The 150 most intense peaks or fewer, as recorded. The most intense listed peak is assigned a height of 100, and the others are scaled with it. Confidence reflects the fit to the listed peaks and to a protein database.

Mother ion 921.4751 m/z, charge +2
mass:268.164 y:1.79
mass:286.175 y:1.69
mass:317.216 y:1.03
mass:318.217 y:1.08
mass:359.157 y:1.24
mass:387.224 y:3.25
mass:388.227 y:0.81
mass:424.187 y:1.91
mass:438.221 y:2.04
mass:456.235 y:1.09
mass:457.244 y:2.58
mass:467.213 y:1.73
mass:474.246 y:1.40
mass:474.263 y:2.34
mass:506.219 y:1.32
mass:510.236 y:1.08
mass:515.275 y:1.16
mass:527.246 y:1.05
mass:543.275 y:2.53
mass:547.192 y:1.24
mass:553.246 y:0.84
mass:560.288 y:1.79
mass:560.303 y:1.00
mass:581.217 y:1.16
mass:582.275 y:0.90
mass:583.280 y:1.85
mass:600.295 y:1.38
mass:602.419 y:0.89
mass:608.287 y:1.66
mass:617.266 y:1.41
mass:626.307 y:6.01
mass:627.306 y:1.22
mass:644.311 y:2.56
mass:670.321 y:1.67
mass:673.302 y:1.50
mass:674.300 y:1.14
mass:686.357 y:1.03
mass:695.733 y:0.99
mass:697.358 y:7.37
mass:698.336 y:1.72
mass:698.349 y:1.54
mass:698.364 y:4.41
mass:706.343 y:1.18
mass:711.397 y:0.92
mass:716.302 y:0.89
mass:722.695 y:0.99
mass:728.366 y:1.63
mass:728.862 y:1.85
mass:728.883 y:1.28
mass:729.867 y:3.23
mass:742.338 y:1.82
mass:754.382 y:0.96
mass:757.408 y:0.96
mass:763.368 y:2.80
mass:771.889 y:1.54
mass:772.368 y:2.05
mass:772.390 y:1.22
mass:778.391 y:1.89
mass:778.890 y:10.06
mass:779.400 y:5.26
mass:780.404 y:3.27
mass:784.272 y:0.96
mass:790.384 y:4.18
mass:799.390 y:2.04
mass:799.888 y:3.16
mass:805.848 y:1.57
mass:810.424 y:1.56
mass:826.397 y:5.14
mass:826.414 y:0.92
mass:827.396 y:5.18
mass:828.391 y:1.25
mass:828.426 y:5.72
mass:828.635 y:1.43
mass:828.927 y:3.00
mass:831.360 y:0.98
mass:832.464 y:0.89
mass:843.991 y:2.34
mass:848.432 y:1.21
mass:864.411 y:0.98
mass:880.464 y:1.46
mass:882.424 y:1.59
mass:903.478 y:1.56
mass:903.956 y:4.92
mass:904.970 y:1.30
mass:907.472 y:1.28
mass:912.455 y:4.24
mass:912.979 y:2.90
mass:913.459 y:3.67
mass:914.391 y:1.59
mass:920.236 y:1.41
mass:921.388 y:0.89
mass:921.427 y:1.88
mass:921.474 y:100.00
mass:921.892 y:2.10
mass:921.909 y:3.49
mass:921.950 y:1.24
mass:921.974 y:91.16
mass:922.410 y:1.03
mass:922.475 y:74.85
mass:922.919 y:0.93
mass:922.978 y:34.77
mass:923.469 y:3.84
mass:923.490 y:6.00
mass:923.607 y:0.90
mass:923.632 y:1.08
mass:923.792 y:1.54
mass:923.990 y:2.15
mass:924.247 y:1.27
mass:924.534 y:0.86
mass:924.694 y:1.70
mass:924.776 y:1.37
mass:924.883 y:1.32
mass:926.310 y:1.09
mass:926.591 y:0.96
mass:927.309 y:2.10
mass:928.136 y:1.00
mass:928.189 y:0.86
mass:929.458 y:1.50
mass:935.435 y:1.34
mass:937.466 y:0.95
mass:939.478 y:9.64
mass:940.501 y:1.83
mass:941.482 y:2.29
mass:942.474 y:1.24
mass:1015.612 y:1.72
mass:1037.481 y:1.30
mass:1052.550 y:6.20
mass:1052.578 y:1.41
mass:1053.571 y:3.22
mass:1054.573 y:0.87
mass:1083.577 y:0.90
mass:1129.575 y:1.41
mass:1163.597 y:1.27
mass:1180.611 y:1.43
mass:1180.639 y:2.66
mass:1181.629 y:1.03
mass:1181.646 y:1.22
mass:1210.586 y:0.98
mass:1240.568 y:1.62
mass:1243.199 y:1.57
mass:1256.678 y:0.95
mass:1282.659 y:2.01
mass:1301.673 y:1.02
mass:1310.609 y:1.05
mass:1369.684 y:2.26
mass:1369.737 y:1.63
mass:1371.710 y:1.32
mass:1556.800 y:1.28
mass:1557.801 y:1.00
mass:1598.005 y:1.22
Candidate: SVVTSSTQILEHQDAVK (prob. 0.99)
Elemental formula: C78H132N22O29
Mass error: -9.4 ppm
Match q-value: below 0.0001
Precursor neutral mass: 1840.936 Da
Fragment matches: y3 317.216, y5 560.303, y6 697.358, y7 826.397, y8 939.478, y9 1052.578, y10 1180.639, y13++ 728.366, y14 1556.800, y14++ 778.890, y15++ 828.426, b3 286.175, b4 387.224, b5 474.263, b8 790.384, b9 903.478, b12 1282.659, b14++ 763.368, b16++ 848.432, y10-NH3 1163.597, b3-H2O 268.164, b5-H2O 456.235, b6-H2O 543.275, b7-H2O 644.311, b8-H2O 772.368, b14-H2O++ 754.382, parent-NH3++ 912.979, b4 isotope 388.227, y6 isotope 698.364, y13++ isotope 728.862, y7 isotope 827.396, y15++ isotope 828.927, y10 isotope 1181.646, y14 isotope 1557.801

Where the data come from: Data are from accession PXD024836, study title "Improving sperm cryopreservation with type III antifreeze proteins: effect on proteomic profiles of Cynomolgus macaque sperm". Sample conditions: organism: Macaca fascicularis; material: sperm. Proteolysis was carried out with trypsin. These spectra were measured on timsTOF Pro.